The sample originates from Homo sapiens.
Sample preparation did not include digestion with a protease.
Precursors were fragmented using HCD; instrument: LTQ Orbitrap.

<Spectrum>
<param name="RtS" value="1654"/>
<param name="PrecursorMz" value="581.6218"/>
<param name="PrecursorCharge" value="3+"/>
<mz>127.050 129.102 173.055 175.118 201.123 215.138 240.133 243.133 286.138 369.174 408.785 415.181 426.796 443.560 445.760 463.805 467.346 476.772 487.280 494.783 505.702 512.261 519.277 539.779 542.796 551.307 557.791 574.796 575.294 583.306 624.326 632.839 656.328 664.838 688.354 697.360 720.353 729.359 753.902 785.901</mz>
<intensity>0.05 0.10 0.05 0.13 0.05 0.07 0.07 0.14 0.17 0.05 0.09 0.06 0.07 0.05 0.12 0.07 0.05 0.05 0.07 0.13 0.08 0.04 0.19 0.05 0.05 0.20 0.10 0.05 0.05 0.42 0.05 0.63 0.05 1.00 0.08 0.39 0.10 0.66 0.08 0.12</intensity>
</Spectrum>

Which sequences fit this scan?
GDLEYQM(ox)STTARAKR 0.99

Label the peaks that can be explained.
| m/z | ion |
|---|---|
| 173.055 | b2 |
| 175.118 | y1 |
| 215.138 | int(LE-CO) |
| 243.133 | int(LE) |
| 286.138 | b3 |
| 415.181 | b4 |
| 445.760 | y8^2 |
| 487.280 | y9-CH4SO^2 |
| 519.277 | y9^2 |
| 551.307 | y10-CH4SO^2 |
| 574.796 | y10-NH3^2 |
| 575.294 | y10-NH3^2 M+1 |
| 583.306 | y10^2 |
| 632.839 | y11-CH4SO^2 |
| 656.328 | y11-NH3^2 |
| 664.838 | y11^2 |
| 697.360 | y12-CH4SO^2 |
| 720.353 | y12-H2O^2 |
| 729.359 | y12^2 |
| 753.902 | y13-CH4SO^2 |
| 785.901 | y13^2 |

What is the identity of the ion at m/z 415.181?
m/z 415.181 is identified as b4, representing the first 4 residues (GDLE), charge 1+.

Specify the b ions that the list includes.
b2, b3 and b4.